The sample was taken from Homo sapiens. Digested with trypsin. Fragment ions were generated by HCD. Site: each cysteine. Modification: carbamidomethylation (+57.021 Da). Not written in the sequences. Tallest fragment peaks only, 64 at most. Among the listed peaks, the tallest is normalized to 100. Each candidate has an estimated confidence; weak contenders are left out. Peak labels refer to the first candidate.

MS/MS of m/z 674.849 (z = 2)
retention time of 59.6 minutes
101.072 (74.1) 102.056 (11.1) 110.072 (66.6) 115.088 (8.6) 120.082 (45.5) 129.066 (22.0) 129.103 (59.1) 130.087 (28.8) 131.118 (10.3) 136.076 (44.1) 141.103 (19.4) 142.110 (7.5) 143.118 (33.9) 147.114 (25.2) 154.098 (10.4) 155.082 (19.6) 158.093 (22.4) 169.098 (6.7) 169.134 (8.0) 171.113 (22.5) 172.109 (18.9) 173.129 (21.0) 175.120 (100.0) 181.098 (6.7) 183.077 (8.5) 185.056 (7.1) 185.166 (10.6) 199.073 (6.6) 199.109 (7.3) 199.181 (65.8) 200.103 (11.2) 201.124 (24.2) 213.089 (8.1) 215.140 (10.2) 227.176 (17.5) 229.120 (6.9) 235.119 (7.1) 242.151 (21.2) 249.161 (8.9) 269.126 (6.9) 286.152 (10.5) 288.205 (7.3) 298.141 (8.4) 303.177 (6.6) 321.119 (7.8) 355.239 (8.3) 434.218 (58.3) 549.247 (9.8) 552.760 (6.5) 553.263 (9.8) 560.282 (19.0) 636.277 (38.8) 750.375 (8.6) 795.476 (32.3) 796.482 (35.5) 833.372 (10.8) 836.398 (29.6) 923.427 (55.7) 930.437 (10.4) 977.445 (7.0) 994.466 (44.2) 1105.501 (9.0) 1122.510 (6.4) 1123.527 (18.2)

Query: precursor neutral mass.
1347.683 Da, from (m/z − 1.00728) × 2.

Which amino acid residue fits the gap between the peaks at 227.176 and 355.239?
The interval measures 128.063 and matches glutamine (Q), residue mass 128.059.

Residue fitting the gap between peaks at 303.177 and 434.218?
It works out to 131.041, which fits methionine (M) (residue mass 131.040).

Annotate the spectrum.
y1 +R: 175.120
y2 +Q: 303.177
y3 +M: 434.218
y4 +D: 549.247
y5 +S: 636.277
y7 +SL: 836.398
y8 +S: 923.427
y9 +A: 994.466
y10 +Q: 1122.510
b2 +LL: 227.176
b3 +Q: 355.239
y1-NH3: 158.093
y2-NH3: 286.152
y9-NH3: 977.445
y10-NH3: 1105.501
y10-H2O^2+: 552.760
a2: 199.181
imm. Q: 101.072

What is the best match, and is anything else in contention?
LLQASSLSDMQR
Estimated confidence: secure
Competing matches: none found

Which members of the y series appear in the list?
y1, y2, y3, y4, y5, y7, y8, y9 and y10.

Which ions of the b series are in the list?
b2 and b3.

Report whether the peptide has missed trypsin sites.
None were missed.